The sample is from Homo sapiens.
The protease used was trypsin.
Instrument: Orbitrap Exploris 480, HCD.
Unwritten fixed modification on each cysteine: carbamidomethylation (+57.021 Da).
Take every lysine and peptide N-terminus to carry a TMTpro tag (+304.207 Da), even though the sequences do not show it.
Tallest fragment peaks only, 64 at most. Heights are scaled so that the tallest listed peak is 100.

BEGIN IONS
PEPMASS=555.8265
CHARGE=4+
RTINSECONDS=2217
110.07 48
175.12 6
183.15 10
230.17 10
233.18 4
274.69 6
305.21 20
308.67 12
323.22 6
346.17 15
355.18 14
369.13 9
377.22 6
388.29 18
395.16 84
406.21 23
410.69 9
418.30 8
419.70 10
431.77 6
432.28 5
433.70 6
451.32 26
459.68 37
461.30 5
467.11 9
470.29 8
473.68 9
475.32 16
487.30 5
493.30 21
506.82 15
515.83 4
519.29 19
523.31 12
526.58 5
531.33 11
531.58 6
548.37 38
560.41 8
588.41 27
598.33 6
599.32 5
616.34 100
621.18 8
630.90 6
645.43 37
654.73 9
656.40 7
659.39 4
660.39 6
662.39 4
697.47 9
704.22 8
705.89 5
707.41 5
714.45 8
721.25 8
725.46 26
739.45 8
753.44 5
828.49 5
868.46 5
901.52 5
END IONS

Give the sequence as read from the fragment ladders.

Precursor (4+) at m/z 555.8265: neutral mass 2219.277 Da.

From a start of water plus a proton (19.018), the y ions read from the C-terminal end:
y1 451.32: +432.30 = K(+304.21)
y2 548.37: +97.05 = P
y3 645.43: +97.06 = P
From the final y ion to the whole peptide (MH+): 1574.85 = residues left unassigned

With a proton (1.007) as the starting point, the b ladder from the N-terminus reads:
b1 418.30: +417.29 = L/I with the terminal +304.21
b2 475.32: +57.02 = G
b3 588.41: +113.09 = L/I
b4 725.46: +137.05 = H

Between the cleavages of b 725.46 and y 645.43, by the precursor mass: 850.40 = residues left unassigned

What the steps support is LGLH(850.40 Da)PPK; they leave the rest open. L stands for leucine or isoleucine, which have the same mass.

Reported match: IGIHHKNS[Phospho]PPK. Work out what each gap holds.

- HK[TMTpro]NS[Phospho]: calculated 850.402, observed 850.40
The whole peptide comes to 2219.276 Da, against 2219.277 measured.

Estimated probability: 99%
Peaks accounted for: H immonium (110.07); y2 (548.37); y3 (645.43); b3 (588.41); b4 (725.46); y1 (451.32); tag ion (305.21); b2 (475.32); precursor-98^4 (531.33); a4 (697.47); a3 (560.41); y4-98 (714.45); b8-98^2 (739.45); b7^3 (470.29); b1 (418.30); y3^2 (323.22); b5^2 (431.77); y6-98^2 (630.90); y2^2 (274.69); precursor-98^4 isotope (531.58); b6^3 (432.28); y5-98 (828.49)